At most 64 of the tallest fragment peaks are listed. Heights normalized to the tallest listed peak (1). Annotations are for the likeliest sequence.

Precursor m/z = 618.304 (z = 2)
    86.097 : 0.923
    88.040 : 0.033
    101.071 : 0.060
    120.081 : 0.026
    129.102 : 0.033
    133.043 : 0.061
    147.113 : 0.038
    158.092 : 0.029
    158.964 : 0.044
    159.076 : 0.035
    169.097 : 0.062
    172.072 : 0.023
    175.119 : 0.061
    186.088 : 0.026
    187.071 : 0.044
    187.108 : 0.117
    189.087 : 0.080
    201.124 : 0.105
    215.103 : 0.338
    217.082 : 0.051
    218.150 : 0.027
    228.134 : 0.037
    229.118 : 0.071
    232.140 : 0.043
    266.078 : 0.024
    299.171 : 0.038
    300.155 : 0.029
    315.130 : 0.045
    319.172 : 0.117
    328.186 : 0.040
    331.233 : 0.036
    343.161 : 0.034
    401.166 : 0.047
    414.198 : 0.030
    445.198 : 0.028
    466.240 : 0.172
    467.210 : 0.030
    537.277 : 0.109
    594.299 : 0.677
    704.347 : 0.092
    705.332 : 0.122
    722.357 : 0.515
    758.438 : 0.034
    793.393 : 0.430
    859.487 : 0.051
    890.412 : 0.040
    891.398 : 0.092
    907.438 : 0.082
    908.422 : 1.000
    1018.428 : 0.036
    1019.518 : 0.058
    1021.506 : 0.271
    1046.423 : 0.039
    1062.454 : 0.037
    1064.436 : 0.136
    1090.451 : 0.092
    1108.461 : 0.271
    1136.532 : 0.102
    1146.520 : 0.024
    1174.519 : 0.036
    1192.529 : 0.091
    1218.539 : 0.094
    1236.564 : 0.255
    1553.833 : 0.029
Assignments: y1+ at 175.119, y2+ at 232.140, y3+ at 319.172, y4+ at 466.240, y5+ at 537.277, y6+ at 594.299, y7+ at 722.357, y8+ at 793.393, y9+ at 908.422, y10+ at 1021.506, y11+ at 1136.532, b2+ at 215.103, b3+ at 328.186, y1-NH3+ at 158.092, y7-H2O+ at 704.347, y7-NH3+ at 705.332, y9-H2O+ at 890.412, y9-NH3+ at 891.398, a2+ at 187.108, internal N(deam)A-CO at 159.076, internal QG at 186.088, internal N(deam)A at 187.071, internal DI-CO at 201.124, internal DI at 229.118, internal IN(deam)A at 300.155, internal N(deam)AQ at 315.130, imm L/I at 86.097, imm D at 88.040, imm Q at 101.071, imm F at 120.081
Shortlist: {"VDIN(deam)AQGAFSGR": "99%"}
Formula: C52H82N16O19
Theoretical neutral mass: 1234.5942 Da
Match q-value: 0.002
Species: Nitrososphaera viennensis
Precursor neutral mass: 1234.593 Da
Order taken from the database: none

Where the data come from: The specimen is from Nitrososphaera viennensis EN76. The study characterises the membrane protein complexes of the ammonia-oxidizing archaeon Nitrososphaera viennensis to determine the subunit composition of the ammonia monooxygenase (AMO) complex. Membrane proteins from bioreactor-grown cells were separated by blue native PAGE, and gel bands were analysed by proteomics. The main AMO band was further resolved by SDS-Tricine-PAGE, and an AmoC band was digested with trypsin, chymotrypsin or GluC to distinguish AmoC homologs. Enzyme used for proteolysis: trypsin. For these measurements the instrument was Q Exactive HF. Processing: isotope clusters collapsed and converted to charge 1; other peaks left as measured.